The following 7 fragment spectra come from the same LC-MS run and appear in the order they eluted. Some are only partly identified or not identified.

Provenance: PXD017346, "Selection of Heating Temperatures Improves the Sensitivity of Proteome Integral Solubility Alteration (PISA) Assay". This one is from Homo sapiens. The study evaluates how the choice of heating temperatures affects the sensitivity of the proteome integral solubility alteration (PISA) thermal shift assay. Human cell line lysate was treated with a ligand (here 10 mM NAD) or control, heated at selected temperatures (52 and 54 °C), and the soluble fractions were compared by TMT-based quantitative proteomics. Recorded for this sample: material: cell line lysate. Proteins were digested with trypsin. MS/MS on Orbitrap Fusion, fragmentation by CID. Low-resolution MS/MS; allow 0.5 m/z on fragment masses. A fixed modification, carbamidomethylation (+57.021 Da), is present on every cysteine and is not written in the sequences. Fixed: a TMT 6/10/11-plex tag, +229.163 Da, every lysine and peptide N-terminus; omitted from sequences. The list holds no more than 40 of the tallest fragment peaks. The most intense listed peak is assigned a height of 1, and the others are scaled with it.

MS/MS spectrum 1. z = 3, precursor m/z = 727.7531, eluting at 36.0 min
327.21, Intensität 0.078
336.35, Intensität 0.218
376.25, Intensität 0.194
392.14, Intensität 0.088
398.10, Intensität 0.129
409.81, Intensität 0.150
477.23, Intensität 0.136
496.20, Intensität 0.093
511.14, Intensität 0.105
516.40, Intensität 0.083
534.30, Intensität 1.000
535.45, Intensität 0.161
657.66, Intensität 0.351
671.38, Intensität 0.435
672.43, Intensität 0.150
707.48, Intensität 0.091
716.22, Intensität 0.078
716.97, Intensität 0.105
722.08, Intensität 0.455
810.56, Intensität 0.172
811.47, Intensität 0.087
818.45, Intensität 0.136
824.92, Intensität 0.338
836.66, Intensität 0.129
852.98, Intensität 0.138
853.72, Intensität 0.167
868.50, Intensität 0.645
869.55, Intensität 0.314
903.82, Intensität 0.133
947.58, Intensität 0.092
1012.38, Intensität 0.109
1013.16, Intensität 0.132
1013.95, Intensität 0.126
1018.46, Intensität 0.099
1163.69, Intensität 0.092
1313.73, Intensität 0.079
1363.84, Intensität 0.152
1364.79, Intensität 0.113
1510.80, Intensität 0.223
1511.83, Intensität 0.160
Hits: {"DVIYDIASQAHLHLK": "tentative"}
Explained peaks:
y1	376.25
b14^2	903.82
y6	947.58

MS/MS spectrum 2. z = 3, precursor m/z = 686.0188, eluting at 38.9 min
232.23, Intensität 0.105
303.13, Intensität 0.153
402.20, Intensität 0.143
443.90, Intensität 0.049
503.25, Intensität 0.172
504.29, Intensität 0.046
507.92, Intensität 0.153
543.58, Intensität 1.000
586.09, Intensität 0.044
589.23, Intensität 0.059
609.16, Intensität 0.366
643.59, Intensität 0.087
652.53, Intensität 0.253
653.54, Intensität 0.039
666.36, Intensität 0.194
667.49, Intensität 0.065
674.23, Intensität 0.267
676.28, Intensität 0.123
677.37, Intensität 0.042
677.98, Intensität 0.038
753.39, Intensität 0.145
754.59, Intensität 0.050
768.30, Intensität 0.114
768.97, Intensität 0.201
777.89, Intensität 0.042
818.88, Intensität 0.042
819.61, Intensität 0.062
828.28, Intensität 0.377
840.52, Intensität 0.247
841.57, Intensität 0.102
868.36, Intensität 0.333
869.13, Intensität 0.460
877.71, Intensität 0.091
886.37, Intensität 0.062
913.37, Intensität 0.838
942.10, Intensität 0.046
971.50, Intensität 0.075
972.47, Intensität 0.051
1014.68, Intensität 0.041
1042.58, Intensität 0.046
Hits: {"EVMSPLQAMSSYTVAGR": "firm"}
Explained peaks:
y2	232.23
y3	303.13
y4	402.20
y5	503.25
y5 M+1	504.29
b7^2	507.92
b8^2	543.58
b3	589.23
b9^2	609.16
b10-H2O^2	643.59
b10^2	652.53
y6	666.36
y6 M+1	667.49
b4	676.28
b4 M+1	677.37
y7	753.39
b12-H2O^2	768.30
b13-H2O^2	818.88
b13^2	828.28
y8 or y16-H2O^2	840.52
b14^2	877.71
b6	886.37
b15^2	913.37
y9	971.50
y9 M+1	972.47
b7	1014.68
y10	1042.58

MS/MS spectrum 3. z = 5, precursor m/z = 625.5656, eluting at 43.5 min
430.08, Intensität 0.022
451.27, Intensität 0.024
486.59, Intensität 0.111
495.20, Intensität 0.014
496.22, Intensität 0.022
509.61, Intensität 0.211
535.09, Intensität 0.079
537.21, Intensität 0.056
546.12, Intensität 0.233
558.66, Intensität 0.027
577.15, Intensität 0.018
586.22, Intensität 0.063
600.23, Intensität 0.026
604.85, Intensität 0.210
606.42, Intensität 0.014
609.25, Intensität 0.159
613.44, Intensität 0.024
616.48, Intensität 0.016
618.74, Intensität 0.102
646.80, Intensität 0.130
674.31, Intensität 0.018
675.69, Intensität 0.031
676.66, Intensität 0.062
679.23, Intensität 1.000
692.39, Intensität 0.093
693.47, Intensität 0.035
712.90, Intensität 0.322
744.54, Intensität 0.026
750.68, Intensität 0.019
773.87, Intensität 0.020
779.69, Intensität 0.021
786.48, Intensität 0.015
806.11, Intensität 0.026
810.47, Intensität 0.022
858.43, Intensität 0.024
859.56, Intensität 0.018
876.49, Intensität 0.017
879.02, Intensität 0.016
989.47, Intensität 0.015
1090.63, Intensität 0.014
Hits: {"EFVSPSLTPPPAIAHPALPTIPERK": "good"}
Explained peaks:
b8^2	546.12
y16^3	646.80
y17^3	679.23
b4	692.39
b4 M+1	693.47
y18^3	712.90
b6-H2O	858.43

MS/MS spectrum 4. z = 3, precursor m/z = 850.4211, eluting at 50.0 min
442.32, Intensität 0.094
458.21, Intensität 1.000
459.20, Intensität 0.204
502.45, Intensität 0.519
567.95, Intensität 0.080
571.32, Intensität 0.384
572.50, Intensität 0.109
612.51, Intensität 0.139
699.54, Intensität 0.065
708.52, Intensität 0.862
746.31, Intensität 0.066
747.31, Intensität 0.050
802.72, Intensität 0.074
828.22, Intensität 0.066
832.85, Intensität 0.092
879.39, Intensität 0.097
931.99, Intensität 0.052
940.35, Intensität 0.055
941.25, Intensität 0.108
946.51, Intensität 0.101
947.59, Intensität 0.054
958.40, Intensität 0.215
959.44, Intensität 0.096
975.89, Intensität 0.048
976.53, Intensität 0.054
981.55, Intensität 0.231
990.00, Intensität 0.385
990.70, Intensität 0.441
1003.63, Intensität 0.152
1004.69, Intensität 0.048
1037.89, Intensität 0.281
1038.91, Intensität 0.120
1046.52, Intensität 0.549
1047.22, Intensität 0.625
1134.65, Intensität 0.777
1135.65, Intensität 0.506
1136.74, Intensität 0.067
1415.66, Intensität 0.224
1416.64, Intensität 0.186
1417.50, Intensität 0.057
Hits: {"IVGIGYNGMPNGCSDDVLPWR": "good"}
Explained peaks:
b2	442.32
y3	458.21
y3 M+1	459.20
b8^2	502.45
b9^2	567.95
y4	571.32
y4 M+1	572.50
b4	612.51
y12-H2O^2	699.54
y12^2	708.52
b16^2	940.35
y16^2	941.25
b7	946.51
b7 M+1	947.59
b17^2	990.00
b8	1003.63
b8 M+1	1004.69
b18^2	1046.52
b9	1134.65
b9 M+1	1135.65
y12	1415.66
y12 M+1	1416.64

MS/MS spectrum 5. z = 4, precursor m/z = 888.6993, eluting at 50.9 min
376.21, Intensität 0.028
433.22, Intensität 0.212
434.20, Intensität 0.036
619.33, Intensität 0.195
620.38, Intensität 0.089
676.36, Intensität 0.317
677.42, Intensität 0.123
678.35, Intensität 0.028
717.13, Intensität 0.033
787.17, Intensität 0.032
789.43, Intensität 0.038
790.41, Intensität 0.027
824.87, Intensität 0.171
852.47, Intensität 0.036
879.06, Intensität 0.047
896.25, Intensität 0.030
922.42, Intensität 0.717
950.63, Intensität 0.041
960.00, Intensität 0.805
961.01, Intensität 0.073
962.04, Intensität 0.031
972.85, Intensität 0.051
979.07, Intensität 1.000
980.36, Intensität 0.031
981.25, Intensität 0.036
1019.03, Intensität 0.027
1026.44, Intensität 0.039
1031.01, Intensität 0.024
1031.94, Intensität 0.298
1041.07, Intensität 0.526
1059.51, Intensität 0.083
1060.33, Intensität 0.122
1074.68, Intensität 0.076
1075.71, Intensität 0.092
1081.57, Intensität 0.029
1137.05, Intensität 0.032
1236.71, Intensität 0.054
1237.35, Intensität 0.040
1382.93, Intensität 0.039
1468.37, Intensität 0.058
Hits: {"WLHCDACEDVCDKPLLYEIGWGK": "firm"}
Explained peaks:
y1	376.21
y2	433.22
y2 M+1	434.20
y3	619.33
y3 M+1	620.38
y4	676.36
y4 M+1	677.42
y5	789.43
b16^3	824.87
y13^2	1019.03
y14-H2O^2 or b22^3	1059.51
b13^2	1074.68
y7	1081.57

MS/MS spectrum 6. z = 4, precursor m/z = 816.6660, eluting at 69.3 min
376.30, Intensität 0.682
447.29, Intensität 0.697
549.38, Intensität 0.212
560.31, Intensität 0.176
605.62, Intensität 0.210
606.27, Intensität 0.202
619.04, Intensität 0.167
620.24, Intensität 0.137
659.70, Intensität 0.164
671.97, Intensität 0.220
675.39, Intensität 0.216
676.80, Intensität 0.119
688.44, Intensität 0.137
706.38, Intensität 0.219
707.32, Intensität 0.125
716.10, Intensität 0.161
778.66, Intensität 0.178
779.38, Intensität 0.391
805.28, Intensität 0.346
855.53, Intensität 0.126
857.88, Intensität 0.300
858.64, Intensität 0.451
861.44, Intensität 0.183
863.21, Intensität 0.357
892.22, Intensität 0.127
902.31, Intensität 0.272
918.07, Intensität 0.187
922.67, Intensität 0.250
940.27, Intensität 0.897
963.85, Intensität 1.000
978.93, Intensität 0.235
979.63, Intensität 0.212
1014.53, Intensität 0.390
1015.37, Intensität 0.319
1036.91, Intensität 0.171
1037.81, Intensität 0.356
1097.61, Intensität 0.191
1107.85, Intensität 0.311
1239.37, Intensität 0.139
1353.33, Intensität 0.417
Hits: {"SLQENEEEEIGNLELAWDM[+15.9949]LDLAK": "good"}
Explained peaks:
y1	376.30
y2	447.29
y3	560.31
y8^2	619.04
y4	675.39
b10^2	716.10
b13^2	857.88
b14^2	922.67
b15^2	978.93
b16^2	1014.53
b17^2	1107.85

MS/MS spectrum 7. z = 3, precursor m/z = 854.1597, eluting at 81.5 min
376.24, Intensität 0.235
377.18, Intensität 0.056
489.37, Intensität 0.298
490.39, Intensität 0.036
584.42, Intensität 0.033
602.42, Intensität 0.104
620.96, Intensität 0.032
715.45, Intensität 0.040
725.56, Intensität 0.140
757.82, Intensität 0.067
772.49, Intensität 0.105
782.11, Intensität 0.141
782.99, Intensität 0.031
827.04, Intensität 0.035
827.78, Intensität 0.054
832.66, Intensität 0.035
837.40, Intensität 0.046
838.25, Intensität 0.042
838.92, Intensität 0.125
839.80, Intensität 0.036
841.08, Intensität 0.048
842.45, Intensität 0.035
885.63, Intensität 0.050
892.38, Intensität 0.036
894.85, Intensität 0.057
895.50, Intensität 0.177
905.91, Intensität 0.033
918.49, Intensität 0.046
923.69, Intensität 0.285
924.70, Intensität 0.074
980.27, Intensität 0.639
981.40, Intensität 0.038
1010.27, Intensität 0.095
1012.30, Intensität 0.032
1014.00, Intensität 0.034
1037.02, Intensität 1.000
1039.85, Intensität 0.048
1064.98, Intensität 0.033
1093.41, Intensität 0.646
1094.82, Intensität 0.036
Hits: {"LNDCSCLASQAILLGILLK": "good"}
Explained peaks:
y1	376.24
y1 M+1	377.18
y2	489.37
y2 M+1	490.39
y3-H2O	584.42
y3	602.42
y4	715.45
b11^2	725.56
y5	772.49
b12^2	782.11
y6	885.63
b14^2	894.85
b15^2	923.69
b16^2	980.27
b17^2	1037.02
b18^2	1093.41
y8-NH3	1094.82